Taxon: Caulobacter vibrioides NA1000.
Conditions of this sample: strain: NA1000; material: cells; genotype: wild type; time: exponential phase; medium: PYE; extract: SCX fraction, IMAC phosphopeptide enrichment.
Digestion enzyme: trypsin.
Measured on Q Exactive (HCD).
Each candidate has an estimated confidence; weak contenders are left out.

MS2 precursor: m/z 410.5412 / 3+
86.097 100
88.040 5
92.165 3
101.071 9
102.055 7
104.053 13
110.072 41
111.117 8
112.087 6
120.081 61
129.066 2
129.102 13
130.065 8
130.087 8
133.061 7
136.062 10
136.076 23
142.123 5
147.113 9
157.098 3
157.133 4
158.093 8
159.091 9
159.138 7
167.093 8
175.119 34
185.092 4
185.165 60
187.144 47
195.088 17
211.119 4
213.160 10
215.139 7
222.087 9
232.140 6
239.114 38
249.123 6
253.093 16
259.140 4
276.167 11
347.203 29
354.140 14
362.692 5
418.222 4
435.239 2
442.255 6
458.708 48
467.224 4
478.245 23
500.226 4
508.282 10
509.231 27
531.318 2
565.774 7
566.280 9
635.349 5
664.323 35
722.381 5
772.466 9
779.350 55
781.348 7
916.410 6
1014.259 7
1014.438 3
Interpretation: VITHDWMATR
Reliability: 99%
Next best: none close
PTMs: none
Calculated mass: 1228.6023 Da
Mass error: -0.4 ppm
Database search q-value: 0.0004
Species: Caulobacter vibrioides
Measured neutral mass: 1228.602 Da
Stretches of unproven order: none
Fragment matches:
m/z 86.097: imm L/I
m/z 88.040: imm D
m/z 104.053: imm M
m/z 110.072: imm H
m/z 112.087: imm R-NH3
m/z 158.093: y1-NH3
m/z 159.091: imm W
m/z 175.119: y1
m/z 185.165: a2
m/z 187.144: IT-CO internal
m/z 211.119: TH-CO internal
m/z 213.160: b2
m/z 215.139: IT internal
m/z 239.114: TH internal
m/z 253.093: HD internal
m/z 259.140: y2-NH3
m/z 276.167: y2
m/z 347.203: y3
m/z 354.140: THD internal
m/z 458.708: y7++
m/z 467.224: ITHD internal
m/z 478.245: y4
m/z 500.226: y8-H2O++
m/z 509.231: y8++
m/z 565.774: y9++
m/z 566.280: y9++ isotope
m/z 664.323: y5
m/z 779.350: y6
m/z 916.410: y7